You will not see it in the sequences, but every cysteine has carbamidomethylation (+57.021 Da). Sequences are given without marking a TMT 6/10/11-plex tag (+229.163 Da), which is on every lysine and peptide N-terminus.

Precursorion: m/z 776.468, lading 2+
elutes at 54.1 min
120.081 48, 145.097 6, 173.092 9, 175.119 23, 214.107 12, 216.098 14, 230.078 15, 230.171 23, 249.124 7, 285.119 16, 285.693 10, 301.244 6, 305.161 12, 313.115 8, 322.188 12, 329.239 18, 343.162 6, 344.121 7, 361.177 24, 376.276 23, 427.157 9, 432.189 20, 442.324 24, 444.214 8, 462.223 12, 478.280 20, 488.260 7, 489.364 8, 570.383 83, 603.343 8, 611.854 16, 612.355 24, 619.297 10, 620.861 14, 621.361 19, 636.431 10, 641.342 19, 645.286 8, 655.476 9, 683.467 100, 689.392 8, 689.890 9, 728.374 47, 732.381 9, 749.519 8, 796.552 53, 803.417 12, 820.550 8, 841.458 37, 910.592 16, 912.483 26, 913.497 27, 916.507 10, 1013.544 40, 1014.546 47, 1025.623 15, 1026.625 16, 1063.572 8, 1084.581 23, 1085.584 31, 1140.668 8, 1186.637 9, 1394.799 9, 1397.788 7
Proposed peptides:
#1 EEMLALFLK [probable]
Molecular formula: C67[13C]8H124N12[15N]2O18S; Bonds covered: 7 of 8; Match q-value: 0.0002; Precursor neutral mass: 1550.921 Da; Order not fixed by the main ion series: E1-E2
Annotation: {"120.08": "imm. F", "230.17": "tag ion", "376.28": "y_1", "803.42": "b_5", "636.43": "y_3", "916.51": "b_6", "619.30": "b_3", "732.38": "b_4", "489.36": "y_2", "1063.57": "b_7", "749.52": "y_4", "820.55": "y_5", "488.26": "b_2"}

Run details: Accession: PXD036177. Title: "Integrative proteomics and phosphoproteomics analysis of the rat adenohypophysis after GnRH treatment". Sample origin: Rattus norvegicus. Digestion was done with trypsin. Instrument: Q Exactive HF; fragmentation: HCD.